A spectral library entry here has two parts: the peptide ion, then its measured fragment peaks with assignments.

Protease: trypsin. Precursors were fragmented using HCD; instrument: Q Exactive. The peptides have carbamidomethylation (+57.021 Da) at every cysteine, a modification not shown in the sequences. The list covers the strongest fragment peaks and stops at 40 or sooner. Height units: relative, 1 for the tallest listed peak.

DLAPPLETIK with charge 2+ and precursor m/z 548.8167
(84.045 0.04) <immonium E-H2O>
(84.081 0.12) <immonium K-NH3>
(86.097 0.64) <immonium L/I>
(88.040 0.03) <a1>
(102.055 0.04) <immonium E>
(104.053 0.03)
(110.071 0.09)
(120.081 0.13)
(129.102 0.19) <y1-H2O>
(130.086 0.07) <y1-NH3>
(136.076 0.16)
(141.102 0.15) <int(AP-CO)>
(147.113 0.13) <y1>
(157.133 0.04)
(169.097 0.08) <int(AP)>
(175.119 0.04)
(183.113 0.05)
(183.149 0.04) <int(PL-CO)>
(185.165 0.05)
(199.180 0.03)
(201.123 1.00) <a2>
(211.144 0.03) <int(PL)>
(229.118 0.73) <b2>
(244.165 0.03)
(300.155 0.06) <b3>
(350.715 0.08) <y6^2>
(361.244 0.03) <y3>
(399.241 0.42) <y7^2>
(437.238 0.06) <int(PPLE)>
(441.233 0.03) <int(PLET)>
(490.288 0.03) <y4>
(520.276 0.03)
(538.287 0.05) <int(PPLET)>
(603.369 0.03) <y5>
(633.359 0.03)
(651.370 0.05) <int(PPLETI)>
(669.381 0.03)
(700.423 0.27) <y6>
(797.475 0.43) <y7>
(868.513 0.07) <y8>
Posterior probability: 0.99

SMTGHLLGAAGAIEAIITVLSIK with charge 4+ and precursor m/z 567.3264
(157.133 0.32) <int(AI-CO)>
(173.128 0.28) <int(TV-CO)>
(175.119 0.15)
(185.128 0.23) <int(AI)>
(187.144 0.08) <int(IT-CO)>
(191.084 0.13) <a2>
(199.180 0.13)
(201.123 0.27) <int(TV)>
(213.087 0.07)
(215.139 0.08) <int(IT)>
(243.133 0.15) <int(IE)>
(260.196 0.09) <y2>
(272.171 0.69)
(288.203 0.07)
(314.170 0.09) <int(AIE)>
(314.208 0.08) <int(ITV)>
(347.228 0.43) <y3>
(383.228 0.24)
(460.312 0.48) <y4>
(489.745 0.13) <b11-H2O^2>
(496.311 0.20)
(498.749 0.25) <b11^2>
(525.263 0.12) <b12-H2O^2>
(534.269 0.41) <b12^2>
(559.382 0.31) <y5>
(632.318 0.07)
(660.427 1.00) <y6>
(773.511 0.72) <y7>
(819.793 0.08)
(849.462 0.13)
(868.432 0.27) <b9>
(880.436 0.07)
(919.857 0.08)
(939.469 0.09) <b10>
(957.631 0.26) <y9>
(996.493 0.53) <b11>
(1067.530 0.69) <b12>
(1710.618 0.09)
(2096.147 0.09)
(2100.620 0.10)
Posterior probability: 0.99

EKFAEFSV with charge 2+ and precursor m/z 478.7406
(70.066 0.10)
(72.081 1.00) <immonium V>
(84.045 0.10) <immonium E-H2O>
(84.081 0.34) <immonium K-NH3>
(86.097 0.55)
(91.927 0.06)
(102.055 0.18) <a1>
(110.072 0.04)
(118.087 0.89) <y1>
(120.081 0.87) <immonium F>
(129.066 0.05)
(129.102 0.35)
(130.086 0.06)
(136.076 0.11)
(141.102 0.03)
(143.118 0.04)
(147.113 0.06)
(159.113 0.25)
(175.119 0.05)
(185.165 0.07)
(187.108 0.14) <y2-H2O>
(191.118 0.04) <int(FA-CO)>
(197.129 0.04)
(201.087 0.05) <int(AE)>
(205.118 0.67) <y2>
(207.113 0.07) <int(FS-CO)>
(215.140 0.05)
(219.113 0.11) <int(FA)>
(222.124 0.04)
(235.108 0.11) <int(FS)>
(240.134 0.18) <b2-H2O>
(258.145 0.07) <b2>
(348.155 0.16) <int(FAE)>
(351.167 0.04)
(369.192 0.04)
(387.203 0.09) <b3-H2O>
(405.213 0.09) <b3>
(458.240 0.05) <b4-H2O>
(498.234 0.04)
(587.283 0.04) <b5-H2O>
Posterior probability: 0.95

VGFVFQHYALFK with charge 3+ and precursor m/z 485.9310
(101.071 0.03) <immonium Q>
(103.054 0.04)
(110.071 0.10) <immonium H>
(120.081 1.00) <immonium F>
(129.102 0.25) <a2>
(130.086 0.14) <y1-NH3>
(133.061 0.06)
(136.076 0.05) <immonium Y>
(147.113 0.19) <y1>
(157.097 0.10) <b2>
(165.102 0.05)
(177.102 0.24) <int(GF-CO)>
(185.164 0.04)
(205.097 0.23) <int(GF)>
(219.149 0.18) <int(FV-CO)>
(247.144 0.07) <int(FV)>
(259.144 0.04)
(260.112 0.07)
(276.134 0.05) <int(FQ)>
(276.170 0.03) <a3>
(294.181 0.17) <y2>
(301.129 0.04) <int(HY)>
(304.165 0.12) <b3>
(372.165 0.04) <int(HYA)>
(389.715 0.04) <y6^2>
(407.265 0.04) <y3>
(413.192 0.05) <int(FQH)>
(445.233 0.04) <y7-NH3^2>
(478.302 0.08) <y4>
(527.279 0.07) <y8^2>
(576.814 0.04) <y9^2>
(641.365 0.08) <y5>
(647.291 0.04)
(678.856 0.03) <y11^2>
(760.374 0.06)
(778.423 0.13) <y6>
(889.457 0.04) <y7-NH3>
(906.483 0.05) <y7>
(950.449 0.04)
(1053.550 0.11) <y8>
Posterior probability: 0.99